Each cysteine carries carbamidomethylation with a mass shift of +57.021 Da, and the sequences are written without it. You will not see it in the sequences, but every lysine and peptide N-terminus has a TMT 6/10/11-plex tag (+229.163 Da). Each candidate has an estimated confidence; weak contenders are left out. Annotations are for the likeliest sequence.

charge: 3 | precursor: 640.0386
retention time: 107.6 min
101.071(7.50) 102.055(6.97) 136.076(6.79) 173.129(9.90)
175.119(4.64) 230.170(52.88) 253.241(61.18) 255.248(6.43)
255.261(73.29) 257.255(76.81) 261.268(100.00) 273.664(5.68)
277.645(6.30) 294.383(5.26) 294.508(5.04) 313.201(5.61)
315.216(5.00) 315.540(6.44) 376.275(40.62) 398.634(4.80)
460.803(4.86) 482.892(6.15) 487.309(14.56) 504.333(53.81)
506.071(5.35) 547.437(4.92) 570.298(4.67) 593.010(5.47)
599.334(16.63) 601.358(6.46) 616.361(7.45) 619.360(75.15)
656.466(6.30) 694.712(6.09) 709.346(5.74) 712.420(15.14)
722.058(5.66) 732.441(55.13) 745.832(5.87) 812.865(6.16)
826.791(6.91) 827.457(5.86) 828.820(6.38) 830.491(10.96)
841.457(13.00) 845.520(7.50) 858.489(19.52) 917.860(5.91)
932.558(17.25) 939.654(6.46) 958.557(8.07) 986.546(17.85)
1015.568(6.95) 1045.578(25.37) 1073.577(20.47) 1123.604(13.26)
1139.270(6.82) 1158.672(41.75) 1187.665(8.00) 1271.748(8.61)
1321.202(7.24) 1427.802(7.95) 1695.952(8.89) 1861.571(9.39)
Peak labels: 101.07 = immonium Q, 102.06 = immonium E, 230.17 = whole tag, 376.28 = y(1), 504.33 = y(2), 599.33 = b(3)-NH3, 616.36 = b(3), 619.36 = y(3), 712.42 = b(4)-NH3, 732.44 = y(4), 830.49 = a(5), 841.46 = b(5)-NH3, 845.52 = y(5), 858.49 = b(5), 932.56 = y(6), 958.56 = a(6), 986.55 = b(6), 1045.58 = a(7), 1073.58 = b(7)
Suggested sequence: RTELEQSLLDQK (confident)
PTMs: only the fixed ones
Elemental formula: C77[13C]8H146N20[15N]2O27
Monoisotopic mass: 1917.0937 Da
Mass error: +0.1 ppm
Matched intensity: 43%
Bonds covered: 8 of 11
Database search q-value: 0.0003
Protein match: PH domain-containing protein (MGAL_10B043892, A0A8B6EVN7)
Position in protein: 150-161

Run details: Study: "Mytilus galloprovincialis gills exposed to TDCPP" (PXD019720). The analysed material came from Mytilus galloprovincialis. The sample: run type: fraction series; material: gills; mixed conditions: control, solvent control (acetone) and TDCPP 10 µg/L at 7 and 28 days; extract: high pH reversed-phase peptide fraction; fraction: fraction 4. The digestion used trypsin. Spectrometer: LTQ Orbitrap Elite.